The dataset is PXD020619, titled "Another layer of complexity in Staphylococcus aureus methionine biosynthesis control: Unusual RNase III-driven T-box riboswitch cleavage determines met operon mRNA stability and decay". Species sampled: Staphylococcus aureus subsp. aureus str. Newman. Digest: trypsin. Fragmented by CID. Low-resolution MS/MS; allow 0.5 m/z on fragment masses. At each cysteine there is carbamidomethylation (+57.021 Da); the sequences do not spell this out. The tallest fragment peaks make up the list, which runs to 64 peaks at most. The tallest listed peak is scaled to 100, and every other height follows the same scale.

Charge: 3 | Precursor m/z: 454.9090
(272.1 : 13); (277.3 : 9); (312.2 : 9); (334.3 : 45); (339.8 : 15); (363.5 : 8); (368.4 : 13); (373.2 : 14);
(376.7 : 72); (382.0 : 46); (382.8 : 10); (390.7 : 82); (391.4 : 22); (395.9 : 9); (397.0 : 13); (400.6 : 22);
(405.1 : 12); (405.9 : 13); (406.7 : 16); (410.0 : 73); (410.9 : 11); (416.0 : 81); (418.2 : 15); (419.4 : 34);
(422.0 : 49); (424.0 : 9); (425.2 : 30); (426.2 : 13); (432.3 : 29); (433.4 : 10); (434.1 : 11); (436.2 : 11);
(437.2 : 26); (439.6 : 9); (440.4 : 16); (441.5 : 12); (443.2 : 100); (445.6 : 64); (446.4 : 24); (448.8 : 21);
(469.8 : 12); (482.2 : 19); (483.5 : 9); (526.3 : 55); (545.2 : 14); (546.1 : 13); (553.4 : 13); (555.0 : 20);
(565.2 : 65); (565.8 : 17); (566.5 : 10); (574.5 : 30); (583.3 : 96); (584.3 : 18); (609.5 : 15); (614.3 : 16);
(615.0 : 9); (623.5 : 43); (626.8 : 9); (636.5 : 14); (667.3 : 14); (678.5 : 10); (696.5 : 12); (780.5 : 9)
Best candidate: SKEHANIGTIGHV
Probability: 99%
Modified residues: none
Elemental formula: C58H95N19O19
Mass error: +0.0 ppm
Explained intensity: 40%
Backbone bonds with an ion: 10 of 12
Protein: Elongation factor Tu (tuf, A6QEK0)
Residues: 9-21
Species: Staphylococcus aureus
Observed mass: 1361.705 Da
Specificity: one end was not made by the enzyme
Order not fixed by the main ion series: S1-K2, E3-H4
Ion assignments: y3 (312.2), y4 (425.2), y5 (526.3), y6 (583.3), y7 (696.5), y8^2 (405.9), y11^2 (574.5), b4 (482.2), b5 (553.4), b5^2 (277.3), b6 (667.3), b6^2 (334.3), b7 (780.5), b7^2 (390.7), b8^2 (419.4), b9^2 (469.8), b11^2 (555.0), b12^2 (623.5), b12^3 (416.0), y6 13C (584.3)